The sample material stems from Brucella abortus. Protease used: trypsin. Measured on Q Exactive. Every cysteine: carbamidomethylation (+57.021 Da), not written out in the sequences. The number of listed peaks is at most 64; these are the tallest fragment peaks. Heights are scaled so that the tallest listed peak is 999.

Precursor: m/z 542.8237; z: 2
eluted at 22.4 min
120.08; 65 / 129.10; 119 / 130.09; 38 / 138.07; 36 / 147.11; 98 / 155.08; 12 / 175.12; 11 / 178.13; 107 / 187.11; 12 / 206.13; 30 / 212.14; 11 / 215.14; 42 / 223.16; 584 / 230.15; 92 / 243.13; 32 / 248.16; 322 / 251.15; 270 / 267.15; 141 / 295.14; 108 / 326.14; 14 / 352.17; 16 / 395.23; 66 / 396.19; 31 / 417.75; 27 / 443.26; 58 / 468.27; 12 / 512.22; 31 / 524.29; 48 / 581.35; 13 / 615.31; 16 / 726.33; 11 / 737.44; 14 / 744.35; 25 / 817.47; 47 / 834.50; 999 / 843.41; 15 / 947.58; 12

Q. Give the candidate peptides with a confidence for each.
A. HIPGVIVHGR
Chance of being right: 0.99
Other possibilities: -

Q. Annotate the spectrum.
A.
ion	m/z
internal PG	155.08
y1+	175.12
a2+	223.16
b2+	251.15
y3-NH3+	352.17
y8++	417.75
y4+	468.27
y5+	581.35
y7+	737.44
y8-NH3+	817.47
y8+	834.50
y9+	947.58

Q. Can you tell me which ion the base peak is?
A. At m/z 834.50: y8+, corresponding to the last 8 residues (PGVIVHGR), charge 1+.

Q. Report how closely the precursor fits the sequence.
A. The theoretical m/z is 542.8223, which gives an error of +2.5 ppm.